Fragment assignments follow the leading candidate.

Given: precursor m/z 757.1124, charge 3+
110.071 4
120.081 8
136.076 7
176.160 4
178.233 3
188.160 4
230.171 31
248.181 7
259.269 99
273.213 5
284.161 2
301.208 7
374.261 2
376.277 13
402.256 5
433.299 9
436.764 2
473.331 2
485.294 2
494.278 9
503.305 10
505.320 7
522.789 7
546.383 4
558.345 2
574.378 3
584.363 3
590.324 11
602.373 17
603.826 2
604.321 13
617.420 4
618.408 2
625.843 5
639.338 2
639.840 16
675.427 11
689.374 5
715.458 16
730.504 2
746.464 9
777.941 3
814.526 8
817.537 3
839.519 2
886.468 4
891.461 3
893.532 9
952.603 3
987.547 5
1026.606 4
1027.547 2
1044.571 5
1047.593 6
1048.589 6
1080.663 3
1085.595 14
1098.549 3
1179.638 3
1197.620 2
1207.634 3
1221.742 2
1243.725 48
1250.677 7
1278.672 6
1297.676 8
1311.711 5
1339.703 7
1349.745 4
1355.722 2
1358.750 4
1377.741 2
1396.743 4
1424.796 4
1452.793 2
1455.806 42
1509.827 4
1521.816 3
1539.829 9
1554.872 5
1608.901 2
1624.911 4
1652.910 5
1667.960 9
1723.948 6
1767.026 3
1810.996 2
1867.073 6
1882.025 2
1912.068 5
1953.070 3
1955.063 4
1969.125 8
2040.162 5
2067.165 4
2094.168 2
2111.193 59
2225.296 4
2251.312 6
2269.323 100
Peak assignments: y1 +K[TMT6plex] = 376.277; y2 +G = 433.299; y3 +I = 546.383; y4 +A = 617.420; y5 +L = 730.504; y6 +S = 817.537; y9 +YQL = 1221.742; y10 +D[Cation:Na] = 1358.750; y11 +P = 1455.806; y12 +V = 1554.872; y12^2+ = 777.941; y13 +I = 1667.960; y14 +V = 1767.026; y16 +TT = 1969.125; b1 +[TMT6plex]-A = 301.208; b2 +T = 402.256; b3 +T = 503.305; b4 +V = 602.373; b5 +I = 715.458; b6 +V = 814.526; b8 +PD[Cation:Na] = 1048.589; b10 +YQ = 1339.703; b11 +L = 1452.793; b12 +S = 1539.829; b13 +L = 1652.910; b14 +A = 1723.948; b3-H2O = 485.294; b4-H2O = 584.363; b12-H2O = 1521.816; a1 = 273.213; a2 = 374.261; a4 = 574.378; a10 = 1311.711; a11 = 1424.796; a13 = 1624.911; prec = 2269.323; imm(Y) = 136.076; whole tag = 230.171
Sequence: [TMT6plex]-ATTVIVPDYQLSLAIGK[TMT6plex] and a sodium ion in place of a proton (+21.982 Da), position not fixed by the fragments
Assignment confidence: probable
Source protein: Transcription termination/antitermination protein NusA (nusA, P32727) | Neutral mass: 2268.315 Da

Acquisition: The material is from Bacillus subtilis PY79. Digest: trypsin. Data acquired on Orbitrap Fusion.